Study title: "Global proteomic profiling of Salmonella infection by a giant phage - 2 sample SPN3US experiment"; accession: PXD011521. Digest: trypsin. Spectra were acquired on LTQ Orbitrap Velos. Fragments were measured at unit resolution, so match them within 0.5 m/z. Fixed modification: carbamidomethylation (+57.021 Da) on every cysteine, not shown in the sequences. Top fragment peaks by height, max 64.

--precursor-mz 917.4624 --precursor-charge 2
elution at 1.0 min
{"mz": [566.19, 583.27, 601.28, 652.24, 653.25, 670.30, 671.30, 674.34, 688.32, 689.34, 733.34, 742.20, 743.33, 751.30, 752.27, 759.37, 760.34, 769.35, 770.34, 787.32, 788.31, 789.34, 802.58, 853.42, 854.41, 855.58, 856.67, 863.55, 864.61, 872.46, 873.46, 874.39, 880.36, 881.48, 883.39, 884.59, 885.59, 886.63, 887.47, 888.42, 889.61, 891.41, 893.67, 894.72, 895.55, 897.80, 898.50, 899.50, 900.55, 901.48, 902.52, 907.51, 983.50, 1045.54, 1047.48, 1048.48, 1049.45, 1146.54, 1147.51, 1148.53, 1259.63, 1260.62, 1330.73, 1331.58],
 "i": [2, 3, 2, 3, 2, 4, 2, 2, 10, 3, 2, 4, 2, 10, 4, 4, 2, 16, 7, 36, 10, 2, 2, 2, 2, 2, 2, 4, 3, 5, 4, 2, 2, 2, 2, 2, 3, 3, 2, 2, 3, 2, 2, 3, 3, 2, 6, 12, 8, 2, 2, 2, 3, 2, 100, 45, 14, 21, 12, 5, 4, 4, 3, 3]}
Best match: GESTEALVPNM[Oxidation]VATSLAK (prob. 90%)
PTMs: oxidation on M11 | Theoretical neutral mass: 1832.9190 Da | Mass error: -4.8 ppm | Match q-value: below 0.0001 | Observed mass: 1832.910 Da | Order not fixed by the main ion series: G1-E5, P9-M11, V12-K18
Fragment ions:
b7-H2O	670.30
b7	688.32
y7	689.34
a8	759.37
b8-H2O	769.35
b8	787.32
b8 13C	788.31
y10	1047.48
y10 13C	1048.48
y11	1146.54
y11 13C	1147.51
y12	1259.63
y12 13C	1260.62
y13	1330.73
y13 13C	1331.58